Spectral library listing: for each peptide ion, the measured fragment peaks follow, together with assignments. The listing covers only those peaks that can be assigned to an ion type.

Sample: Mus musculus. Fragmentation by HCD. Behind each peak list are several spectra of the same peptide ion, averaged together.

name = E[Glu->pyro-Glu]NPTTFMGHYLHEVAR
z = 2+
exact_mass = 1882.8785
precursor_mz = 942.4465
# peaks
136.075|19 (immonium Y)
171.112|13 (int(VA))
175.118|32 (y1)
199.106|11 (int(PT))
246.154|14 (y2)
282.142|14 (int(PTT-H2O))
300.152|9 (int(PTT))
345.222|20 (y3)
406.170|24 (b4-H2O)
424.177|13 (b4)
474.267|24 (y4)
507.216|68 (b5-H2O)
512.763|12 (y8++)
541.279|16 (y9++)
606.792|11 (y10++)
611.321|43 (y5)
654.282|35 (b6-H2O)
672.295|9 (b6)
680.332|18 (y11++)
724.406|37 (y6)
730.851|12 (y12++)
829.900|28 (y14++)
870.428|10 (y7-NH3)
887.466|57 (y7)
933.444|15 (parent-H2O++)
933.932|30 (parent-NH3++)
997.414|17 (b9)
1024.524|40 (y8)
1081.547|100 (y9)
1160.467|16 (b10)
1212.588|66 (y10)
1255.563|12 (b11-H2O)
1273.577|9 (b11)
1359.660|50 (y11)
1410.604|12 (b12)
1460.705|26 (y12)
$$$$
Confidence: firm

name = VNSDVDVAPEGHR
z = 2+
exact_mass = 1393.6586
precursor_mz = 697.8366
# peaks
110.071|10 (immonium H)
175.118|40 (y1)
197.091|9 (b2-NH3)
202.082|12 (int(NS))
214.118|34 (b2)
301.149|10 (b3)
317.108|13 (int(NSD))
369.196|34 (y3)
399.150|30 (b4-NH3)
416.178|31 (b4)
595.296|68 (y5)
666.330|96 (y6)
765.397|68 (y7)
880.421|100 (y8)
979.492|11 (y9)
980.492|13 (y9 M+1)
1094.513|13 (y10)
1181.546|34 (y11)
$$$$
Confidence: firm

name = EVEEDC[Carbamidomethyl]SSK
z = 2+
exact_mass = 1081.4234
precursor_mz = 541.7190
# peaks
84.045|31 (immonium E-H2O)
84.081|13 (immonium K-NH3)
88.040|2 (immonium D)
102.055|62 (a1)
129.102|13 (y1-H2O)
130.086|5 (y1-NH3)
133.043|8 (immonium C(cam))
147.112|15 (y1)
201.123|100 (a2)
211.107|32 (b2-H2O)
216.134|4 (y2-H2O)
229.118|16 (b2)
231.097|2 (int(EE-CO))
234.144|23 (y2)
241.081|21 (int(EE-H2O))
245.078|1 (int(ED))
248.069|1 (int(C[Carbamidomethyl]S))
259.092|11 (int(EE))
276.064|4 (int(DC[Carbamidomethyl]))
303.165|2 (y3-H2O)
321.176|32 (y3)
340.150|8 (b3-H2O)
387.096|3 (int(EDC[Carbamidomethyl]-H2O))
405.106|2 (int(EDC[Carbamidomethyl]))
463.195|2 (y4-H2O)
464.184|1 (y4-NH3)
481.207|34 (y4)
578.221|3 (y5-H2O)
596.234|43 (y5)
707.266|13 (y6-H2O)
725.275|35 (y6)
836.305|22 (y7-H2O)
854.318|45 (y7)
$$$$
Confidence: firm

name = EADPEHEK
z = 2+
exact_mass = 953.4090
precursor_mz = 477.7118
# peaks
70.066|63 (immonium P)
84.045|29 (immonium E-H2O)
84.081|45 (immonium K-NH3)
88.040|67 (immonium D)
101.107|3 (immonium K)
102.055|41 (a1)
110.071|43 (immonium H)
129.102|31 (y1-H2O)
130.086|17 (y1-NH3)
147.113|25 (y1)
159.076|6 (int(AD-CO))
173.092|57 (a2)
183.076|70 (b2-H2O)
185.092|6 (int(DP-CO))
187.071|8 (int(AD))
199.107|7 (int(PE-CO))
201.086|13 (b2)
213.087|4 (int(DP))
227.102|12 (int(PE))
239.114|4 (int(EH-CO))
249.098|11 (int(EH-H2O))
258.144|21 (y2-H2O)
267.108|32 (int(EH))
276.155|19 (y2)
298.103|23 (b3-H2O)
311.153|12 (y5-H2O++)
320.158|87 (y5++)
364.160|21 (int(PEH))
377.671|8 (y6++)
395.154|3 (b4-H2O)
395.203|5 (y3-H2O)
396.152|7 (int(EHE))
413.214|50 (y3)
468.705|15 (parent-H2O++)
493.203|20 (int(PEHE))
524.247|13 (y4-H2O)
542.256|21 (y4)
621.299|9 (y5-H2O)
639.308|100 (y5)
661.259|6 (b6-H2O)
754.334|14 (y6)
825.375|5 (y7)
$$$$
Confidence: firm

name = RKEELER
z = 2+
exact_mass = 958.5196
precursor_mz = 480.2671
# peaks
84.044|4 (immonium E-H2O)
84.081|45 (immonium K-NH3)
86.097|50 (immonium L/I)
175.118|29 (y1)
304.160|5 (y2)
393.704|5 (y6-NH3++)
402.216|8 (y6++)
417.243|16 (y3)
528.269|5 (y4-H2O)
546.285|29 (y4)
675.329|100 (y5)
803.417|22 (y6)
$$$$
Confidence: good
Could also be: RKEEELR [speculative]